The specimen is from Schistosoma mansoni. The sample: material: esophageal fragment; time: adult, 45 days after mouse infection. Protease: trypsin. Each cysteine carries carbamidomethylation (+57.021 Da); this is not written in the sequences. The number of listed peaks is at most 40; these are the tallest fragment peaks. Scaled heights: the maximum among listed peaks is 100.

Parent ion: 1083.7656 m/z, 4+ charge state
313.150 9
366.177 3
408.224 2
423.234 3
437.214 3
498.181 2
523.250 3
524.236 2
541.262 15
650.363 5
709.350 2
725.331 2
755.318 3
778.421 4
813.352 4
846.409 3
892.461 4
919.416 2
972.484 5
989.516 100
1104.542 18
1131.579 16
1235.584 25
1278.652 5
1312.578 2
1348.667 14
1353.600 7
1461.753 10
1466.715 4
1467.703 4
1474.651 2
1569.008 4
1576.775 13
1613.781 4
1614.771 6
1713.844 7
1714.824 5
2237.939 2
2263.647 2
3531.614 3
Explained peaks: {"313.150": "int(PNT)", "366.177": "int(LHD)", "423.234": "y3", "541.262": "int(PNTID)", "650.363": "y5", "778.421": "y6", "892.461": "y7", "919.416": "b24 3+", "972.484": "y8-NH3", "989.516": "y8", "1104.542": "y9", "1235.584": "y10", "1348.667": "y11", "1461.753": "y12", "1576.775": "y13", "1614.771": "b28 2+", "1713.844": "y14", "3531.614": "y30"}
Suggested sequence: LFPNTIDPAHSFTGDQQYTDEQLHDLLMDPNQNLFTR
Assignment confidence: 0.90
Modifications: none
Elemental formula: C191H283N51O63S
Precursor error: +2.4 ppm
Intensity explained: 74%
Bond coverage: 12 of 36
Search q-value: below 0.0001
Neutral mass: 4331.033 Da
Residues whose order the peaks leave open: L1-D7, P8-L23, N33-L34, F35-R37